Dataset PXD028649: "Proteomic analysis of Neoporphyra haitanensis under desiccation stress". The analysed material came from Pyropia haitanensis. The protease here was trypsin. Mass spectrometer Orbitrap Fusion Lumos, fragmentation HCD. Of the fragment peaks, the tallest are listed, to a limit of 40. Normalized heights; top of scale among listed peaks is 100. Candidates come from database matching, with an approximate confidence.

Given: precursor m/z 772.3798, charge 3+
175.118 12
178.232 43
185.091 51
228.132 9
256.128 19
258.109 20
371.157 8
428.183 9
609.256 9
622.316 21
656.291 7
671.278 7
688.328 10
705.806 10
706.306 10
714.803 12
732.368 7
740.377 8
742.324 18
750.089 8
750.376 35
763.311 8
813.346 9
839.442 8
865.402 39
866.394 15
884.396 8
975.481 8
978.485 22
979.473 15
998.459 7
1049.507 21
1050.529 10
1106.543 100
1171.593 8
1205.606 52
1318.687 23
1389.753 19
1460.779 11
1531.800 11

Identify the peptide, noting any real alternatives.
[Acetyl]-AAADGGGGGGAAAALVGALDQGTTSTR
Confidence: 99%

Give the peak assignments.
y11 1106.543, y12 1205.606, b2 185.091, y8 865.402, y7 750.376, y13 1318.687, y9 978.485, y6 622.316, y10 1049.507, internal-AAD 258.109, b3 256.128, y14 1389.753, y1 175.118, y15 1460.779, y16 1531.800, b5 428.183, a3 228.132, b4 371.157, y7-H2O 732.368

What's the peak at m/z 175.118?
You are looking at y1 at m/z 175.118, which corresponds to the last residue (R), charge 1+.